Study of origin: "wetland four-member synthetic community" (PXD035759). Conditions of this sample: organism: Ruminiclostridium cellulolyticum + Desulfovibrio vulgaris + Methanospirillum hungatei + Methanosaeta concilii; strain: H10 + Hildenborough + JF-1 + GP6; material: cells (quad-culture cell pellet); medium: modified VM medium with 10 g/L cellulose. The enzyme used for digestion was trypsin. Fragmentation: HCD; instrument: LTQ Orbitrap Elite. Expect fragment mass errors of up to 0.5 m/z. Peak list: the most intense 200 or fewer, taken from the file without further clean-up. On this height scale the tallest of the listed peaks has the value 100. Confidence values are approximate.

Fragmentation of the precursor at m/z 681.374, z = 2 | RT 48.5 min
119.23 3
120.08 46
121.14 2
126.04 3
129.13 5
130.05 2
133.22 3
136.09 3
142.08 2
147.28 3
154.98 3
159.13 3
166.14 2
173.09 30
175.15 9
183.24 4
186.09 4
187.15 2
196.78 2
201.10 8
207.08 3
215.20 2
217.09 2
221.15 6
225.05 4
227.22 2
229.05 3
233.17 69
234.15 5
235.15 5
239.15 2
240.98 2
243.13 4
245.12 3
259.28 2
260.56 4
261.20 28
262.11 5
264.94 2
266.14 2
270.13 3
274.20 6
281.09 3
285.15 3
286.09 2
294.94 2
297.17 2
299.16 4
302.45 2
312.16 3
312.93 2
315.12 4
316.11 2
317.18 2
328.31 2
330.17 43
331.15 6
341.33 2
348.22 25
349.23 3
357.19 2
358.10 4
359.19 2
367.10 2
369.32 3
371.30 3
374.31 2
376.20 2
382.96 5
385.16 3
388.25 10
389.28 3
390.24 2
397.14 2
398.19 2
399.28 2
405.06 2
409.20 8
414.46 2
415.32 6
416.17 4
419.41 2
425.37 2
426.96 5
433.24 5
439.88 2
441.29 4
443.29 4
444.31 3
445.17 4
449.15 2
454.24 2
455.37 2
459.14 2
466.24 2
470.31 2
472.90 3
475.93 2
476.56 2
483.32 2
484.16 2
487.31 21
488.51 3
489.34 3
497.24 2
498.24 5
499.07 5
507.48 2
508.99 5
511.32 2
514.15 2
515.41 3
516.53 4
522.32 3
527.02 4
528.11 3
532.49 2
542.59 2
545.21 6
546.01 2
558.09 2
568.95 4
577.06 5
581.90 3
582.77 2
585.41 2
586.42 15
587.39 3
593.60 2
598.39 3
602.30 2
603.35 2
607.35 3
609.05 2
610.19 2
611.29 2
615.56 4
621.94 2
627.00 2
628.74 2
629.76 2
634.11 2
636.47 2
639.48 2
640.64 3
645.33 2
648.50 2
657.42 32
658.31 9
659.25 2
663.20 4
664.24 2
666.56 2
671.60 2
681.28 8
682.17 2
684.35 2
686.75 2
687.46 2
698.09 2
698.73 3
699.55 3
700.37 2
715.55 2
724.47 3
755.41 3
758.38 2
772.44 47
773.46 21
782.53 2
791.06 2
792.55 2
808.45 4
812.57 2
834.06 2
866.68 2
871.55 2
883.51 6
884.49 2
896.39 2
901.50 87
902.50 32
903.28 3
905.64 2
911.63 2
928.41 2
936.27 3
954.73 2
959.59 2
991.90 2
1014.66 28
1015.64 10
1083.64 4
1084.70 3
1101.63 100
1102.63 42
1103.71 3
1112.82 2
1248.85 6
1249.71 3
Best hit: LFSIEDAVVNVR
Confidence: 0.99
Mods: none
Explained intensity: 59%
Cleavages seen: 10 of 11
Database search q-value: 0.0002
Source protein: Uncharacterized protein (Ccel_1512, B8I238)
Location: 183-194
Precursor neutral mass: 1360.733 Da
Peak assignments: F immonium 120.08; y(1) 175.15; a(2) 233.17; b(2)-H2O 243.13; b(2) 261.20; y(2) 274.20; b(3)-H2O 330.17; b(3) 348.22; y(3) 388.25; y(3) 13C 389.28; b(4)-H2O 443.29; y(4)-NH3 470.31; y(4) 487.31; y(5) 586.42; y(5) 13C 587.39; y(6) 657.42; y(6) 13C 658.31; y(7)-NH3 755.41; y(7) 772.44; y(7) 13C 773.46; y(8)-H2O 883.51; y(8) 901.50; y(8) 13C 902.50; y(9) 1014.66; y(9) 13C 1015.64; y(10)-H2O 1083.64; y(10)-H2O 13C 1084.70; y(10) 1101.63; y(10) 13C 1102.63